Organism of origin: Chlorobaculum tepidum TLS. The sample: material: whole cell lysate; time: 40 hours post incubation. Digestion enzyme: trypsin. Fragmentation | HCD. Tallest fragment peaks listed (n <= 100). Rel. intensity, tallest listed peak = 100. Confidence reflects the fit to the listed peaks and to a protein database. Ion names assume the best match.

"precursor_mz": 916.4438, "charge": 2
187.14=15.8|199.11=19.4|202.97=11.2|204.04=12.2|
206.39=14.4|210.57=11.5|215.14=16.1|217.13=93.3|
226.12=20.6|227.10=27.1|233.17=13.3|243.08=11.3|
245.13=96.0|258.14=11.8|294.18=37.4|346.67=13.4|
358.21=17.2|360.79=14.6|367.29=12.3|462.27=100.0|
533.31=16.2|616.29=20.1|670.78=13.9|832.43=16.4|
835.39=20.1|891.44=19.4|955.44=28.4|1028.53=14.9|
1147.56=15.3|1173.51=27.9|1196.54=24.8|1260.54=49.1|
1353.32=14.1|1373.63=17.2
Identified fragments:
mz,ion
294.18,y2 +FK
462.27,y4 +PA
533.31,y5 +A
955.44,y9
1173.51,y11 +SM
1260.54,y12 +S
1373.63,y13 +I
215.14,b2 +LT
891.44,y9-CH4SO
1196.54,y12-CH4SO
187.14,a2
358.21,internal PFI
Proposed sequence: LTPFISSMGSM[Oxidation]MAPAFK
P(correct): 0.50
Alternatives: LTPFISSMGSMM[Oxidation]APAFK, 0.45
The doubt is over which residue is modified.
Protein: Heat shock protein, Hsp20 family (CT1970, Q8KB28) | Species: Chlorobaculum tepidum | Measured neutral mass: 1830.873 Da